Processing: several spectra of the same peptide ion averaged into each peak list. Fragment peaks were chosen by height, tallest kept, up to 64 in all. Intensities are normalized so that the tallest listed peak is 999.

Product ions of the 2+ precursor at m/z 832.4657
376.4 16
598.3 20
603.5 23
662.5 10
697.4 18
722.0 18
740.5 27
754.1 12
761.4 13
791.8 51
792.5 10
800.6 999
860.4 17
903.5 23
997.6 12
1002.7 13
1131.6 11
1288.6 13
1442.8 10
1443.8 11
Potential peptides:
1) (+229.16)-M(+15.99)GVEVYHNLK(+229.16) 0.90
Monoisotopic mass: 1662.9169 Da; Intensity explained: 9%; Organism: Zea mays; Residues the ladder does not order: M1-V5, N8-L9
Fragment assignments:
740.5  y4
603.5  y3
903.5  y5
376.4  y1
1288.6  b9
761.4  b5

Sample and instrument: The sample is from Zea mays. Precursors were fragmented using CID. Fragment masses are of low resolution, good to about 0.5 m/z.